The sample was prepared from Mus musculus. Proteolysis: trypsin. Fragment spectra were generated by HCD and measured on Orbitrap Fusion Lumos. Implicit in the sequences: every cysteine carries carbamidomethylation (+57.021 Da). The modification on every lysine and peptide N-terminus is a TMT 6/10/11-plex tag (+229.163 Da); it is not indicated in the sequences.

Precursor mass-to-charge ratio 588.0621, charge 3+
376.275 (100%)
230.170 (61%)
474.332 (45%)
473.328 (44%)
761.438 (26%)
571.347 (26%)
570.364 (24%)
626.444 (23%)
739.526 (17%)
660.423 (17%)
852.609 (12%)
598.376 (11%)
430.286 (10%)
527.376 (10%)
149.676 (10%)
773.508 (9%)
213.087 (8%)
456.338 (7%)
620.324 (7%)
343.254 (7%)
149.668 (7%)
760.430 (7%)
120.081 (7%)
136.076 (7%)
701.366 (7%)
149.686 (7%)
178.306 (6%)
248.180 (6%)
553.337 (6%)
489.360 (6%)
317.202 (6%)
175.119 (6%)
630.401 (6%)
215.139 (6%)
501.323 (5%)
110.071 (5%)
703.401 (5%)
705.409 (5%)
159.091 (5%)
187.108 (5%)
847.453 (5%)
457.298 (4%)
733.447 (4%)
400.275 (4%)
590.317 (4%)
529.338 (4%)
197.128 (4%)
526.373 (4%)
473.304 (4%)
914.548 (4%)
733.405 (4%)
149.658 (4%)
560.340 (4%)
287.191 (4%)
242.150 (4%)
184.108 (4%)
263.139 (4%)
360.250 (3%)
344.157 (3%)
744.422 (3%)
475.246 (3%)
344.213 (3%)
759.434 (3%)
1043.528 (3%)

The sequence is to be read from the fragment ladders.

Precursor (3+) at m/z 588.0621: neutral mass 1761.164 Da.

In the y series, reading runs from the C-terminus and begins at water plus a proton (19.018):
y1 376.275: +357.257 = K(+229.16)
y2 489.360: +113.085 = L/I
y4 660.423: +171.063 = maybe G + N; order not shown
y5 773.508: +113.085 = L/I
From the last y ion up to MH+: 988.66 = a stretch of undetermined residues

b series, N-terminal residue first, counted from a proton (1.007):
b1 343.254: +342.247 = L/I with the terminal +229.16
b2 456.338: +113.084 = L/I
b3 527.376: +71.038 = A
b4 626.444: +99.068 = V
b5 739.526: +113.082 = L/I
b6 852.609: +113.083 = L/I

From b 852.609, y 773.508 and the neutral mass: 137.06 = H

So far the sequence reads LLAVLLHL[171.063 Da]LK, with masses in place of the unread parts. Any L could be I.

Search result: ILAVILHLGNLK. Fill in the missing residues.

171.063 Da is GN, whose residues add up to 171.064.
Total: 1761.165 Da calculated, 1761.164 Da from the precursor.

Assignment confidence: 0.99
Labelled peaks: 110.071 is imm(H); 230.170 is whole tag; 343.254 is b1; 376.275 is y1; 456.338 is b2; 489.360 is y2; 527.376 is b3; 626.444 is b4; 660.423 is y4; 739.526 is b5; 773.508 is y5; 852.609 is b6